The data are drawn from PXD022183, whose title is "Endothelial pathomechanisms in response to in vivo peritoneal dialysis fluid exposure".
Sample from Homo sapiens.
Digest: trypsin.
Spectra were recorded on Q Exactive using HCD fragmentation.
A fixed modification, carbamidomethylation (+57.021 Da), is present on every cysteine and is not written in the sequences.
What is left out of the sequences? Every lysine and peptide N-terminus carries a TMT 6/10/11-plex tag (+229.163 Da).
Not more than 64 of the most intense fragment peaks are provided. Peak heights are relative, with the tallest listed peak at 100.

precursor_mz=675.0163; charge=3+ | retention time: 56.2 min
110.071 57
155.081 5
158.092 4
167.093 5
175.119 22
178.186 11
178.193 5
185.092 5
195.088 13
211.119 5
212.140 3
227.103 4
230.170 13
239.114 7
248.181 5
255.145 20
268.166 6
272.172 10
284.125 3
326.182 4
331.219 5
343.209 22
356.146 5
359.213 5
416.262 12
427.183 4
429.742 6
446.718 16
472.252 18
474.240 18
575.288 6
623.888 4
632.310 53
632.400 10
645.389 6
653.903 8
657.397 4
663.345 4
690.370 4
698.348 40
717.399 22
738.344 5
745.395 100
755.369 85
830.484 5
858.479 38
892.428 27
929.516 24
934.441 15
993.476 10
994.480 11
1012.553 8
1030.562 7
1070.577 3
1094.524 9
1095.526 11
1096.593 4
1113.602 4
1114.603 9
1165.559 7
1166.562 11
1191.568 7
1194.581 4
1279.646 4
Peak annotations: 175.119 [y1 +R], 272.172 [y2 +P], 343.209 [y3 +A], 472.252 [y4 +E], 698.348 [y6 +PE], 755.369 [y7 +G], 892.428 [y8 +H], 446.718 [y8++], 993.476 [y9 +T], 1094.524 [y10 +T], 1165.559 [y11 +A], 359.213 [b1 +E], 474.240 [b2 +D], 575.288 [b3 +T], 632.310 [b4 +G], 745.395 [b5 +L], 858.479 [b6 +L], 929.516 [b7 +A], 1030.562 [b8 +T], 663.345 [b11++ +THG], 158.092 [y1-NH3], 255.145 [y2-NH3], 326.182 [y3-NH3], 738.344 [y7-NH3], 1012.553 [b8-H2O], 1113.602 [b9-H2O], 331.219 [a1], 717.399 [a5], 830.484 [a6], 155.081 [int(GP)], 167.093 [int(HG-CO)], 195.088 [int(HG)], 211.119 [int(TH-CO)], 227.103 [int(PE)], 239.114 [int(TH)], 284.125 [int(GPE)], 356.146 [int(PEE)], 427.183 [int(PEEA)], 110.071 [imm. H], 230.170 [cleaved tag], 994.480 [y9 isotope], 1095.526 [y10 isotope]
What it could be:
1. EDTGLLATTHGPEEAPR (very high)
Molecular formula: C83[13C]4H140N23[15N]O31 | Precursor error: +2.5 ppm | Taxon: Homo sapiens | Precursor neutral mass: 2022.027 Da | Order taken from the database: P12-E13